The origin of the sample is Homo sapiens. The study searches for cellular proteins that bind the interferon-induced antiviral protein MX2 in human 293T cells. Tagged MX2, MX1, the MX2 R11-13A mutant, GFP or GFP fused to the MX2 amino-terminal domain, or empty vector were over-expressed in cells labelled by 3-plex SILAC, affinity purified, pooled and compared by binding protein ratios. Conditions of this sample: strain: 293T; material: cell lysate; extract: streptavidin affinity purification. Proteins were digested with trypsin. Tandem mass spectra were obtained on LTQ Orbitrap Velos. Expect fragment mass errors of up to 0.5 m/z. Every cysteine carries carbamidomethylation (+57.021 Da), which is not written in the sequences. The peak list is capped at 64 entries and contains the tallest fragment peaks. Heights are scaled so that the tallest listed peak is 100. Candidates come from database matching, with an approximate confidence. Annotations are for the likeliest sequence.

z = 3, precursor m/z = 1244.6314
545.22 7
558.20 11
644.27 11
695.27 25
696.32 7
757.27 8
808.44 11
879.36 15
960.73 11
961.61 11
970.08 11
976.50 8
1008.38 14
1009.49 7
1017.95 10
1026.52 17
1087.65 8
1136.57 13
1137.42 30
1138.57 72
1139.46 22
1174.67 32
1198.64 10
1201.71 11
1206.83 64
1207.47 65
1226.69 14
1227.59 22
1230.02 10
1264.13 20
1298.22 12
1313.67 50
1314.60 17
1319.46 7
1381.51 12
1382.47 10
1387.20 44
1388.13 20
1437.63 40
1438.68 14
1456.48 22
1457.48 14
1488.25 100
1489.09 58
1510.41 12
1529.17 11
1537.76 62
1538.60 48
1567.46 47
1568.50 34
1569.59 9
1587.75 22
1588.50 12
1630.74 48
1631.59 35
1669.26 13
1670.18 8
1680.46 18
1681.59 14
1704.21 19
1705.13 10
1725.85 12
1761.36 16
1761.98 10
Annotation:
m/z 558.20: y4
m/z 695.27: y5
m/z 808.44: y6
m/z 879.36: y7
m/z 1008.38: y8
m/z 1137.42: y9
m/z 1381.51: y11
m/z 1510.41: y12
m/z 1567.46: y13
m/z 1680.46: y14
m/z 976.50: y17^2+
m/z 1138.57: y20^2+
m/z 1207.47: y21^2+
m/z 1264.13: y22^2+
m/z 1313.67: y23^2+
m/z 1387.20: y24^2+
m/z 1437.63: y25^2+
m/z 1488.25: y26^2+
m/z 1537.76: y27^2+
m/z 1630.74: y28^2+
m/z 1087.65: y28^3+
m/z 1704.21: y29^2+
m/z 1136.57: y29^3+
m/z 1761.36: y30^2+
m/z 1174.67: y30^3+
m/z 757.27: b6
m/z 1319.46: b11
m/z 1456.48: b12
m/z 970.08: b17^2+
m/z 1026.52: b18^2+
m/z 1298.22: b23^2+
m/z 1587.75: b28^2+
m/z 1669.26: b29^2+
m/z 1725.85: b30^2+
m/z 696.32: y5 iso1
m/z 1009.49: y8 iso1
m/z 1382.47: y11 iso1
m/z 1457.48: b12 iso1
m/z 1568.50: y13 iso1
Putative peptide: IPNFWVTTFVNHPQVSALLGEEDEEALHYLTR(+6.02)
Confidence: 99%
Competing matches: none found
Molecular formula: C165[13C]6H253N43O51
Monoisotopic mass: 3730.8727 Da
Precursor mass error: -0.1 ppm
Share of listed intensity explained: 68%
Backbone bonds with an ion: 25 of 31
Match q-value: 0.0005
Protein match: Protein SET (SET, Q01105)
Neutral mass: 3730.872 Da
Order not fixed by the main ion series: I1-P2, P13-V15, S16-A17, E22-D23, T31-R32